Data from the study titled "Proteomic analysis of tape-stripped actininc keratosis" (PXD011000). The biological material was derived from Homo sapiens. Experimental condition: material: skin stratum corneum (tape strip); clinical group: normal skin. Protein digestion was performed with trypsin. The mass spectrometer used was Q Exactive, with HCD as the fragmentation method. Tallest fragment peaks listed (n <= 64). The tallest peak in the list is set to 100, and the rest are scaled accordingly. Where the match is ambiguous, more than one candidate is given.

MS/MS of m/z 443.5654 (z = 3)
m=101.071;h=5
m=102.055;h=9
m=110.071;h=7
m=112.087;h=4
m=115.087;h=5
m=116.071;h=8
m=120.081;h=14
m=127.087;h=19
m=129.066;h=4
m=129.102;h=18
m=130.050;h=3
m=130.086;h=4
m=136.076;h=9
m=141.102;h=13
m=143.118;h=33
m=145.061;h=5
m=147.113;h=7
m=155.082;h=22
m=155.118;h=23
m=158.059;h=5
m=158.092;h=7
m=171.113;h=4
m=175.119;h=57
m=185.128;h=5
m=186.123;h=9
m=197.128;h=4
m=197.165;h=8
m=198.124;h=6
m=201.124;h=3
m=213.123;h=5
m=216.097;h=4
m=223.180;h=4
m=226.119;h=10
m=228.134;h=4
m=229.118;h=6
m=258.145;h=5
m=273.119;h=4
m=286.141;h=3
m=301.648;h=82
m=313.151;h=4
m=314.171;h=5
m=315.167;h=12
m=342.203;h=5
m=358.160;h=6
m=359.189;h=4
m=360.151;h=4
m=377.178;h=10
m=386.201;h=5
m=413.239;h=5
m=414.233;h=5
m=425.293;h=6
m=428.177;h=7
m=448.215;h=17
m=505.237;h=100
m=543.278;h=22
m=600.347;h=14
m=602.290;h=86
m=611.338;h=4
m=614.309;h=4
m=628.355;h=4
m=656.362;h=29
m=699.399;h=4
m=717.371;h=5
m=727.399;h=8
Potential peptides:
- (cam)-KEVELAPGASDR, 0.55
- KE(cam)VELAPGASDR, 0.25
The site of the modification is ambiguous.
Peak identities for the first candidate: 101.071 GA-CO internal | 102.055 E immonium | 112.087 R-NH3 immonium | 127.087 PG-CO internal | 129.066 GA internal | 155.082 PG internal | 158.092 y1-NH3 | 175.119 y1 | 185.128 LA internal | 186.123 b1 | 201.124 EV-CO internal | 216.097 y4-NH3(2+) | 226.119 APG internal | 229.118 EV internal | 273.119 y2-NH3 | 301.648 y6(2+) | 313.151 PGAS internal | 314.171 ELA internal | 315.167 b2 | 342.203 VEL internal | 358.160 EVE internal | 360.151 y3-NH3 | 377.178 y3 | 413.239 VELA internal | 414.233 b3 | 428.177 PGASD internal | 448.215 y4 | 505.237 y5 | 543.278 b4 | 602.290 y6 | 656.362 b5 | 699.399 a6 | 727.399 b6